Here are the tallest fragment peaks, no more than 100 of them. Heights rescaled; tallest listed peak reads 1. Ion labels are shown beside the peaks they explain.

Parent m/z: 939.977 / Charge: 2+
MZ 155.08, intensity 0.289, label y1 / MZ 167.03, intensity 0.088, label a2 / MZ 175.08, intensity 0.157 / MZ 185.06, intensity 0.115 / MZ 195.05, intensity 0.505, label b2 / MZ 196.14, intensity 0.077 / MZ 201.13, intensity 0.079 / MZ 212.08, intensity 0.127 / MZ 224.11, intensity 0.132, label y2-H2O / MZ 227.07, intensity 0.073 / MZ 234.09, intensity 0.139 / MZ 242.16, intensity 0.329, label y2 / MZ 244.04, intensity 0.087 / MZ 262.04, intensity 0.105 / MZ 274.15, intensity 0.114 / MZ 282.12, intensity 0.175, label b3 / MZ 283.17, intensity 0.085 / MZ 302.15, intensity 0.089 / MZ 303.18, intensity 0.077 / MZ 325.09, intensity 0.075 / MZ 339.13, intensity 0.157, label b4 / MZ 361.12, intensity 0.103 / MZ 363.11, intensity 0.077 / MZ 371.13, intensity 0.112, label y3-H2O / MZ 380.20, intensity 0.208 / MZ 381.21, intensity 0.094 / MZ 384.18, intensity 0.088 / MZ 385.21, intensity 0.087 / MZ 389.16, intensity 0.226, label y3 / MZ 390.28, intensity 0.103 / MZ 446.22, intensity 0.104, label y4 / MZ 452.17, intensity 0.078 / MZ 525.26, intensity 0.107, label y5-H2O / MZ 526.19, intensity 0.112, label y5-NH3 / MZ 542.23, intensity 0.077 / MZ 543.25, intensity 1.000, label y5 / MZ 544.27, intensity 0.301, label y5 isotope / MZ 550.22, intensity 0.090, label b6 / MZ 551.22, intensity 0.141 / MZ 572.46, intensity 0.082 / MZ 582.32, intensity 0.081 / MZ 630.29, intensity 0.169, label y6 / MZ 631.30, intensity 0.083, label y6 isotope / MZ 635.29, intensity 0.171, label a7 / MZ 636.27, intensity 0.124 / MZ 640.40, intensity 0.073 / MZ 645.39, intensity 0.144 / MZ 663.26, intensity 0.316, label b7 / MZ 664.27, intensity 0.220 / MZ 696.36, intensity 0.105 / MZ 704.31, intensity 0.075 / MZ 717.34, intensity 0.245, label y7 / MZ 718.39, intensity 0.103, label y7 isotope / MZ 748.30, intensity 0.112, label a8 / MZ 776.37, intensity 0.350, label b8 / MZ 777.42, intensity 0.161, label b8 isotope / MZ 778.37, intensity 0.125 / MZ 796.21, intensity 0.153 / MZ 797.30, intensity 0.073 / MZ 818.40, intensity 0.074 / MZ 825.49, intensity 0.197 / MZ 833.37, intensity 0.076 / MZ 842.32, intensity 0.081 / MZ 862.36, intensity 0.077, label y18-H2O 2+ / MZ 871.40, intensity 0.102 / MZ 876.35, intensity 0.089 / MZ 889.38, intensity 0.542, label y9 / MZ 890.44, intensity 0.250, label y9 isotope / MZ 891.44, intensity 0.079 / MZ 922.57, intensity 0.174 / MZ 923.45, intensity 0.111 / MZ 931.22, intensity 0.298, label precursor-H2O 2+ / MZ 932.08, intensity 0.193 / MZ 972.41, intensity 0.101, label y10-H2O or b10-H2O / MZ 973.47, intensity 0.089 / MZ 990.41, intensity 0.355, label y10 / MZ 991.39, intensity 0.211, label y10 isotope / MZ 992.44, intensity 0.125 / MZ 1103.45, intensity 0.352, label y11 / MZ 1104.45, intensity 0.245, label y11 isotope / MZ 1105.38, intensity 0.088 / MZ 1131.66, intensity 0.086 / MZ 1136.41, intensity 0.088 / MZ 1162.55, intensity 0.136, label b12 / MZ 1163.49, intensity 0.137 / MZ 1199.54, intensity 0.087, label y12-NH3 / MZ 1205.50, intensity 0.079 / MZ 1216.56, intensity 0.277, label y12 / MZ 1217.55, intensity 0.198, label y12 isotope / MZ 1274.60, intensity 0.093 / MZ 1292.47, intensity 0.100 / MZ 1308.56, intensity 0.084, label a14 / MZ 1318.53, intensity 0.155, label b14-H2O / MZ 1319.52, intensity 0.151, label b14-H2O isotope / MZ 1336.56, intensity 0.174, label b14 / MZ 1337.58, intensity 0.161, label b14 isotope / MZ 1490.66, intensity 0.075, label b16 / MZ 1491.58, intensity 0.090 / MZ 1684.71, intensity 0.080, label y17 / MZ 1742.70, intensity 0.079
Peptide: HGSGPNIILTGDSSPGFSK(+8.01)
Certainty: 0.99
Also possible: -
Modifications: a heavy SILAC label on K19
Chemical formula: C75[13C]6H127N21[15N]2O28
Explained intensity: 61%
Bonds covered: 15 of 18
Source protein: CREB-regulated transcription coactivator 2 (CRTC2, Q53ET0)
Residues: 611-629
Species: Homo sapiens
Order taken from the database: H1-G2, P5-N6, G11-D12

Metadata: Source species: Homo sapiens. For these measurements the instrument was Orbitrap Fusion. MS2 resolution: low (0.5 m/z tolerance).